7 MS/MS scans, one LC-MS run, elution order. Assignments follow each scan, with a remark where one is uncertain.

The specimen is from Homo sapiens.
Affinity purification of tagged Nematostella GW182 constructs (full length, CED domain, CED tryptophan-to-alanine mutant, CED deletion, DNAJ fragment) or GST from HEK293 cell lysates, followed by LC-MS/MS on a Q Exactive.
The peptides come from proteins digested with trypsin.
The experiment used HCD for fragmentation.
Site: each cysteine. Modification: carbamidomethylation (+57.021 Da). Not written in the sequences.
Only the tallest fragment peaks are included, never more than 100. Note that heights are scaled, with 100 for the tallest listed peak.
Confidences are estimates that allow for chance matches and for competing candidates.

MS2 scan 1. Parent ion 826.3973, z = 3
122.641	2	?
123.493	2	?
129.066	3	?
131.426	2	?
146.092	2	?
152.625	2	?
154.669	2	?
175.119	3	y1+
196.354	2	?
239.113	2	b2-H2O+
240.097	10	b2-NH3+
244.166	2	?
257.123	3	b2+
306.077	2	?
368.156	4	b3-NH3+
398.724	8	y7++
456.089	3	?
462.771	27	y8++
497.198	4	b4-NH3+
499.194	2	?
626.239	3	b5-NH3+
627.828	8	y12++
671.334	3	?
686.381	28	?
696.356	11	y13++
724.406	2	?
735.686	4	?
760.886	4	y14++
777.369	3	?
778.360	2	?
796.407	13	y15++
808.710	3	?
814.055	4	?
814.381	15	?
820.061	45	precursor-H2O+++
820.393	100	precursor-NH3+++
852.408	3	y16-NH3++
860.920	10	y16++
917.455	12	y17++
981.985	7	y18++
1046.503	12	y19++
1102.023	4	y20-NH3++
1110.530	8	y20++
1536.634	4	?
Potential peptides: {"QQQEELEAEHGTGDKPAAPRER picked at isotope +1": 0.90}
Elemental formula: C101H162N34O39; Theoretical neutral mass: 2475.1738 Da; Matched intensity: 76%; Bonds covered: 12 of 21; Organism: Homo sapiens

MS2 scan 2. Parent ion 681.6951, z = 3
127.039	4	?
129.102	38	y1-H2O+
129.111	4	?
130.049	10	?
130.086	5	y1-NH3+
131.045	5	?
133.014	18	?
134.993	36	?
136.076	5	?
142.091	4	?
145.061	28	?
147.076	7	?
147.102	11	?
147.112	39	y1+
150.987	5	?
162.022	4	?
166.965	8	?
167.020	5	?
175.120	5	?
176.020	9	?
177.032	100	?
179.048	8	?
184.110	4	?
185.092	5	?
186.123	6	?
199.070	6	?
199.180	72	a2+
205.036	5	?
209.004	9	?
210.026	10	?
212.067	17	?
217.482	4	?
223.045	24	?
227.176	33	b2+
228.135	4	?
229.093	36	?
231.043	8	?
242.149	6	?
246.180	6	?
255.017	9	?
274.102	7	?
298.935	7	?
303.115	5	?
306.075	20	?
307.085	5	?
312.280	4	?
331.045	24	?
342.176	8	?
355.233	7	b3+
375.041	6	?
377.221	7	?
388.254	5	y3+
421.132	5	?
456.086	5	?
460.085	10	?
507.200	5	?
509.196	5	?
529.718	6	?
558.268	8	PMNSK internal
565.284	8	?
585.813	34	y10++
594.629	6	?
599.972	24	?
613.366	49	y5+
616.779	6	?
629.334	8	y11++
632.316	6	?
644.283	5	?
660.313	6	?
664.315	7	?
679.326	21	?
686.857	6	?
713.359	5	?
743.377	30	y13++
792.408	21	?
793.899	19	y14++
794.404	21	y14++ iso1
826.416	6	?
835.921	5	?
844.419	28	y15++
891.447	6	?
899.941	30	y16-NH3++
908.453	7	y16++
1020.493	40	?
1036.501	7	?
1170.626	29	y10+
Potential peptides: {"LLQTTNNSPMNSKPQQIK picked at isotope +1": 0.90}
Elemental formula: C86H148N26O29S; Theoretical neutral mass: 2041.0626 Da; Matched intensity: 38%; Bonds covered: 9 of 17; Organism: Homo sapiens

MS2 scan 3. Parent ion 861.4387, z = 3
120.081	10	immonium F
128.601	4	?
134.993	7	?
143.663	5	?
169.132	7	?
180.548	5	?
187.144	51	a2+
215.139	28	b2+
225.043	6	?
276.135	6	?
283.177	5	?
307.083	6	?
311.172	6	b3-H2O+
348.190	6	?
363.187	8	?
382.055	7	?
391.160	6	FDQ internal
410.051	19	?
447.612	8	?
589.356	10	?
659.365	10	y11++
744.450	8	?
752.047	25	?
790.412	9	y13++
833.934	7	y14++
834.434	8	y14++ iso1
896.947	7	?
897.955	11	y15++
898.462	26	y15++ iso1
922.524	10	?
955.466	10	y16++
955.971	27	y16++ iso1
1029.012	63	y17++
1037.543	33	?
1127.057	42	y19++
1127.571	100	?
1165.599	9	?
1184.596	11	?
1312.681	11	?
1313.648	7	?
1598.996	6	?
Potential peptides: {"TLNPVFDQSFDFSVSLPEVQRR picked at isotope +1": 0.90}
Elemental formula: C116H177N31O36; Theoretical neutral mass: 2580.2973 Da; Matched intensity: 48%; Bonds covered: 8 of 21; Organism: Homo sapiens

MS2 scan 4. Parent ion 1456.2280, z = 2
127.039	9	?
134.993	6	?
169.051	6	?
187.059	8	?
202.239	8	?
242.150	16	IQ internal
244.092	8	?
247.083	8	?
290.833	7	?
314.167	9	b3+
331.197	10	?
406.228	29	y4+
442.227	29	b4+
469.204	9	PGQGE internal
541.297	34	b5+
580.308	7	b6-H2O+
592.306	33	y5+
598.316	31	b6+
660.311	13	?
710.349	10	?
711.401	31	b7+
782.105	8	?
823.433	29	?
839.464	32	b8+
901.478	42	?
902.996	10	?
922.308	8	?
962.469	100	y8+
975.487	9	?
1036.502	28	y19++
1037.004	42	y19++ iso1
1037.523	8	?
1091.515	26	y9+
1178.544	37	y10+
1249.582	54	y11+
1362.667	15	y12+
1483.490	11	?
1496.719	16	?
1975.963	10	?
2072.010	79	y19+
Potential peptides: {"AEIQVGLQPGQGEQLLASEPSWWTTGK picked at isotope +1": 0.80, "AEIQVGLQ[Deamidated]PGQGEQLLASEPSWWTTGK": 0.05, "another sequence or form": 0.15}
Organism: Homo sapiens

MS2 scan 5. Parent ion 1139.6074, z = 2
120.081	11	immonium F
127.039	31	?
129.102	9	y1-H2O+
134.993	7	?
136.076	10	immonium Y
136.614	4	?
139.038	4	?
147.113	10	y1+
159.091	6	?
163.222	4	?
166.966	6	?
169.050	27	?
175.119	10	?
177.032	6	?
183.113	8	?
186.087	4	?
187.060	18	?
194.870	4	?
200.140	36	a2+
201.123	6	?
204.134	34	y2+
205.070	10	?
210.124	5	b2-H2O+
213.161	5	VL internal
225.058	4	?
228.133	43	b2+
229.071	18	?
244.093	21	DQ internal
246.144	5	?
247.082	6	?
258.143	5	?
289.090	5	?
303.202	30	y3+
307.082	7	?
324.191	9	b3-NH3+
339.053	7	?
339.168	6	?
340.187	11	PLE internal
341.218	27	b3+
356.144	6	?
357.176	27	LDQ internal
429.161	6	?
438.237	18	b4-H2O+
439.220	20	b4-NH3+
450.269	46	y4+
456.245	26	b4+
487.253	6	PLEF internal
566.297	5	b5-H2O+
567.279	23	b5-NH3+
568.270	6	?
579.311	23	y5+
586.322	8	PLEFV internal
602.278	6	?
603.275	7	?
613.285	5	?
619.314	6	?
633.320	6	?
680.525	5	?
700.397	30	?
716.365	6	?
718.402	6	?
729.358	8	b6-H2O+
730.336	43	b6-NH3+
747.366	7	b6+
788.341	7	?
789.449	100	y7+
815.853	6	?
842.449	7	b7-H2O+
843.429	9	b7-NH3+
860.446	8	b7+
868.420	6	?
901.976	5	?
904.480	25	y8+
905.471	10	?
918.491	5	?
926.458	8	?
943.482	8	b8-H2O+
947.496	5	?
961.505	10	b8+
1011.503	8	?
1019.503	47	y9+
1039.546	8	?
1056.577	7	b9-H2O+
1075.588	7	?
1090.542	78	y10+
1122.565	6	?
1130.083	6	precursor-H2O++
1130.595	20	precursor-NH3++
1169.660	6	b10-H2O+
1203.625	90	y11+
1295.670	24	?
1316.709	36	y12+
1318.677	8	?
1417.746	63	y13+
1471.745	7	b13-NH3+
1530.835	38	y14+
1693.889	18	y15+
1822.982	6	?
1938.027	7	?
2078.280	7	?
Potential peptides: {"QVLDQYLTLLADDPLEFVGK picked at isotope +1": 0.90}
Elemental formula: C105H165N23O33; Theoretical neutral mass: 2276.1940 Da; Matched intensity: 71%; Bonds covered: 17 of 19; Organism: Homo sapiens

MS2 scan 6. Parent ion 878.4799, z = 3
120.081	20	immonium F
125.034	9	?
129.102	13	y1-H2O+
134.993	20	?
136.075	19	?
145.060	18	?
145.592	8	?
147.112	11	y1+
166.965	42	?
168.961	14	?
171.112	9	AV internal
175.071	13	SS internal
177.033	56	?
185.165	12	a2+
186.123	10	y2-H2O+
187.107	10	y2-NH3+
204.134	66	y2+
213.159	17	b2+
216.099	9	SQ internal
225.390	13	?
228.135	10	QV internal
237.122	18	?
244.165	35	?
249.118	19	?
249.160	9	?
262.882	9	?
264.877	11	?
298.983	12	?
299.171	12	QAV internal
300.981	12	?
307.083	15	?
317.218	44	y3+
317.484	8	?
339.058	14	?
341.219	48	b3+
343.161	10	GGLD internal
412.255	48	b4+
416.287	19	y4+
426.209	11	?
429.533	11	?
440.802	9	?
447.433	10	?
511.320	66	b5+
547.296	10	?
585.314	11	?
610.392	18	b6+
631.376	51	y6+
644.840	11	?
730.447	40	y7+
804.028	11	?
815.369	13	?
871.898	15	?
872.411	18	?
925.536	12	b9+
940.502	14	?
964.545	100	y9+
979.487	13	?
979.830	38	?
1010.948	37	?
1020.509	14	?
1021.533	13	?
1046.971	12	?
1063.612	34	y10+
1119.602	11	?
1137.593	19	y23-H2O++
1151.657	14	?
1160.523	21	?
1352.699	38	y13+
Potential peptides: {"VLQAVVDSLQGGLDSSVSFVSQVLGK picked at isotope +1": 0.90}
Elemental formula: C116H194N30O39; Theoretical neutral mass: 2631.4119 Da; Matched intensity: 53%; Bonds covered: 15 of 25; Organism: Homo sapiens

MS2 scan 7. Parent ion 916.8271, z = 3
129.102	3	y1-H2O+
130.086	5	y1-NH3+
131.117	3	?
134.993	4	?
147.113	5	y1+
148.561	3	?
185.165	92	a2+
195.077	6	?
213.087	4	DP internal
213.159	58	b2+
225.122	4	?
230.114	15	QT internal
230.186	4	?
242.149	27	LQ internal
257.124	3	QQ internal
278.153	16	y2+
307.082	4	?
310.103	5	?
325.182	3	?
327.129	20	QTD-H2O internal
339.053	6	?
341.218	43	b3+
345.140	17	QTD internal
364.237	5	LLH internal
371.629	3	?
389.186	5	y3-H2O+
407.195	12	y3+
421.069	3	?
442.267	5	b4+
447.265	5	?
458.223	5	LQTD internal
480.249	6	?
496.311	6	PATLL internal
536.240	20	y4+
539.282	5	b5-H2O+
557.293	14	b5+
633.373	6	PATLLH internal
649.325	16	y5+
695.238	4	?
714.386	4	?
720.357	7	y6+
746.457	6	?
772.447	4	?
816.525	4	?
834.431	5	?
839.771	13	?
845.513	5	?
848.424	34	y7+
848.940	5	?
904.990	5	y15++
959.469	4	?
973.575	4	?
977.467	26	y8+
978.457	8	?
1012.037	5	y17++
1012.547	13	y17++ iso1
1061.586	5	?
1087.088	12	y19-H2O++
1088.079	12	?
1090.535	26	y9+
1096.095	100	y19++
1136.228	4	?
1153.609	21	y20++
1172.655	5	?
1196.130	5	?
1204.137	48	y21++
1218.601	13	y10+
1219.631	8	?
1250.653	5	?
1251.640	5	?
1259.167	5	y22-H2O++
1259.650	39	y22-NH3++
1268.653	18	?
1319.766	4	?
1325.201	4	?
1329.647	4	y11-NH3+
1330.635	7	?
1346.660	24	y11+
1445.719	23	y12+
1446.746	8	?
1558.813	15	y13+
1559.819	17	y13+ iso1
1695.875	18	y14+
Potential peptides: {"VLQTDPATLLHLVQQLEQALEEMK picked at isotope +1": 0.90}
Elemental formula: C121H203N31O39S; Theoretical neutral mass: 2746.4575 Da; Matched intensity: 80%; Bonds covered: 20 of 23; Organism: Homo sapiens